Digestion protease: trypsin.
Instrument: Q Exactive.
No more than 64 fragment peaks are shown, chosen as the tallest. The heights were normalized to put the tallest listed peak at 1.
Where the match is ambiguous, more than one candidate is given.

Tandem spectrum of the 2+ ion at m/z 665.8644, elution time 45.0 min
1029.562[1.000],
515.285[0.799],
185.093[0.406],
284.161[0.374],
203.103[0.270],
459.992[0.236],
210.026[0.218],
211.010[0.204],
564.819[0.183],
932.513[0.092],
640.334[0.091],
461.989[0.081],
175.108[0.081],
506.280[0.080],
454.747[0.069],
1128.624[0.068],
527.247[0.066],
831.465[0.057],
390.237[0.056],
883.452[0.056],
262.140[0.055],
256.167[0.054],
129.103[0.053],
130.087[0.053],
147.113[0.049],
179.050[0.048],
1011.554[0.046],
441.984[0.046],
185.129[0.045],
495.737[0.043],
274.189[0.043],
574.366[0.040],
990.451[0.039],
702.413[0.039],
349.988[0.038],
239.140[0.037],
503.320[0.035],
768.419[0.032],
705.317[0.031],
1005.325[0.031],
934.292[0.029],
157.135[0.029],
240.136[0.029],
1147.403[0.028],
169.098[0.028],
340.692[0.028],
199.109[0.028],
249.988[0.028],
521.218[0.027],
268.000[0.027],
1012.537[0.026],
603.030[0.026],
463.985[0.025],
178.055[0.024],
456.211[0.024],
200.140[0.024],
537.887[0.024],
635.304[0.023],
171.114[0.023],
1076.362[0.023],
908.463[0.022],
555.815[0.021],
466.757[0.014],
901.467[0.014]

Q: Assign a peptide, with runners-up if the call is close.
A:
#1 TTVPTEQAIKDK (prob. 0.99)

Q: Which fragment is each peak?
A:
1029.562	y9
515.285	y9^2+
185.093	b2-H2O
284.161	b3-H2O
203.103	b2
564.819	y10^2+
932.513	y8
640.334	int. PTEQAI
175.108	a2
506.280	y9-H2O^2+
1128.624	y10
527.247	int. PTEQA
831.465	y7
390.237	y3
262.140	y2
129.103	y1-H2O
130.087	y1-NH3
147.113	y1
1011.554	y9-H2O
185.129	int. AI
574.366	y5
702.413	y6
503.320	y4
157.135	int. AI-CO
199.109	int. PT
1012.537	y9-NH3
456.211	int. PTEQ
171.114	int. PT-CO
555.815	y10-H2O^2+
466.757	y8^2+